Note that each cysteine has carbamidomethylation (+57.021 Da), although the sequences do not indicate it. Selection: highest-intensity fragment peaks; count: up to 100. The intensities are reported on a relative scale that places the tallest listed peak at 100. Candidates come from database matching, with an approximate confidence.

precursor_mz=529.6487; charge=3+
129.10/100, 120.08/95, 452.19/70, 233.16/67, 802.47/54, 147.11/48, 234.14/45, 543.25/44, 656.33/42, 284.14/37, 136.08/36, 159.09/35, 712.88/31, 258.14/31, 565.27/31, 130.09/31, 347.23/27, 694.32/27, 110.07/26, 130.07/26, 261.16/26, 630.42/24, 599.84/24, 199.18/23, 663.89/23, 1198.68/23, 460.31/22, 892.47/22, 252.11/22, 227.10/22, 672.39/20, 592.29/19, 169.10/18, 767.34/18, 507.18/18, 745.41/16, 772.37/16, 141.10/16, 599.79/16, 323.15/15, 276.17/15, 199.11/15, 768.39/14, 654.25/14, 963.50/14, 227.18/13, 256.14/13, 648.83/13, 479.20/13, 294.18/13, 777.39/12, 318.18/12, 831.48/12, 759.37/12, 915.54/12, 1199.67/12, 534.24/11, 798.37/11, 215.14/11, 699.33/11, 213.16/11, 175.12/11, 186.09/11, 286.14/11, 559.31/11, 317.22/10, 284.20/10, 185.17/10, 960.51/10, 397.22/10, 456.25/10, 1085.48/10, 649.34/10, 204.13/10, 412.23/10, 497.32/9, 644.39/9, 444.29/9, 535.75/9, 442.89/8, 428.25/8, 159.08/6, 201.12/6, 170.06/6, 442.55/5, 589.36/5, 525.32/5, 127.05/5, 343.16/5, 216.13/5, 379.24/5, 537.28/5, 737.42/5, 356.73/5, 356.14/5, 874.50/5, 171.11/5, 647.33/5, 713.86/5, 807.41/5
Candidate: LFKPWLGDGLLISK
ID confidence: 99%
Not ruled out: none close
Mods: none | Theoretical neutral mass: 1585.9232 Da | Error: +0.7 ppm | Matched intensity: 40% | Bonds covered: 10 of 13 | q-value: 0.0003 | From protein: Cytochrome P450 (PSYICH_LOCUS4892, A0A9P0CI13) | Residues the ladder does not order: P4-W5, G7-D8, G9-L10
Peak assignments: 129.10 is y1-H2O, 120.08 is imm(F), 233.16 is a2, 802.47 is y8, 147.11 is y1, 234.14 is y2, 159.09 is imm(W), 130.09 is y1-NH3, 347.23 is y3, 261.16 is b2, 630.42 is y6, 599.84 is y11++, 663.89 is y12++, 1198.68 is y11, 460.31 is y4, 672.39 is b5, 915.54 is y9, 286.14 is internal-LGD, 284.20 is internal-GLL, 397.22 is internal-PWL, 412.23 is internal-KPW, 644.39 is a5, 525.32 is internal-KPWL, 343.16 is internal-LGDG, 216.13 is y2-H2O, 737.42 is y13++

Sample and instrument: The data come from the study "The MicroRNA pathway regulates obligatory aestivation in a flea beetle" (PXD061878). organism=Psylliodes chrysocephalus. The sample: material: whole body, adult females (pool of 4). Proteins were cut into peptides with trypsin. Fragmentation was carried out by HCD, with Q Exactive as the instrument.